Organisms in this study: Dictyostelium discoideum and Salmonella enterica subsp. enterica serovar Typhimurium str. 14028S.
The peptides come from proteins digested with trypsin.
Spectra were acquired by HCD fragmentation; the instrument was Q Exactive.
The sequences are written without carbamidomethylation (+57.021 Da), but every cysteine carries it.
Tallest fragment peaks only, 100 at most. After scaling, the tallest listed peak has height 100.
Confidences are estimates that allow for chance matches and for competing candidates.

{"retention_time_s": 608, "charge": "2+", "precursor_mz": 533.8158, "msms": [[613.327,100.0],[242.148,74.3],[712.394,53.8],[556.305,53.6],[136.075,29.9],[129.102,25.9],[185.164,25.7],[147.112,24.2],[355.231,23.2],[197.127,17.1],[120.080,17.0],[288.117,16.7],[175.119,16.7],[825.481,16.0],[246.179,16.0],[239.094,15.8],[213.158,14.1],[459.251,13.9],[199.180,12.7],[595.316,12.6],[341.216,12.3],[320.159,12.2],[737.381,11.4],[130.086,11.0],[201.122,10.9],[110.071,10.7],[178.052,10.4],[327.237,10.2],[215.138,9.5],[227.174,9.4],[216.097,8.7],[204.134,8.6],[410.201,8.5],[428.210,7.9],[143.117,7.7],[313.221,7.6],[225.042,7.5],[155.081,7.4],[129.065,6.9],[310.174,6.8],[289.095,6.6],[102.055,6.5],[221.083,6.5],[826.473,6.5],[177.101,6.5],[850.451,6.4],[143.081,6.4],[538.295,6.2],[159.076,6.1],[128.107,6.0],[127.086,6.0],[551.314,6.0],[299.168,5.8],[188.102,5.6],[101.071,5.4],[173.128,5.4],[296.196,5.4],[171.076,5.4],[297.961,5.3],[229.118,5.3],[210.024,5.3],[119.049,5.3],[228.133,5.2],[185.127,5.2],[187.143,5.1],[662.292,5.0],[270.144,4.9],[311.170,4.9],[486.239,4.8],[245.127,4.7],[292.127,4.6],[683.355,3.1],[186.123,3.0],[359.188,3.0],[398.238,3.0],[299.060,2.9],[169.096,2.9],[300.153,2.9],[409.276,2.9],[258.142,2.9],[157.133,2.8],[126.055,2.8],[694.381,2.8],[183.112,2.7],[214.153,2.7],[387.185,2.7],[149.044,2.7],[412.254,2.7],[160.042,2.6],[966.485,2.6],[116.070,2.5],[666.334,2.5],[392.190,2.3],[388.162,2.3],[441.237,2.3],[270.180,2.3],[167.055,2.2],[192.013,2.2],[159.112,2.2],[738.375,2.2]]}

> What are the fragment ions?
{"y1 +K": 147.11, "y2 +G": 204.13, "y5 +PGT": 459.25, "y6 +P": 556.31, "y7 +G": 613.33, "y8 +V": 712.39, "y9 +L": 825.48, "b2 +GA": 129.07, "b3 +I": 242.15, "b4 +L": 355.23, "y1-H2O": 129.10, "y1-NH3": 130.09, "y2-H2O": 186.12, "y6-H2O": 538.30, "y6-NH3 2+": 270.14, "y7-H2O": 595.32, "y8-H2O": 694.38, "a2": 101.07, "a3": 214.15, "a4": 327.24, "GP-CO internal": 127.09, "GP internal": 155.08, "AI-CO internal": 157.13, "GT internal": 159.08, "AI internal": 185.13, "LV-CO internal": 185.16, "IL-CO internal": 199.18, "LV internal": 213.16, "GTG internal": 216.10, "IL internal": 227.17, "LVG internal": 270.18, "PPGTG internal": 410.20}

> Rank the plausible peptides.
* GAILVGPPGTGK (confident, 99%)

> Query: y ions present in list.
y1, y2, y5, y6, y7, y8 and y9.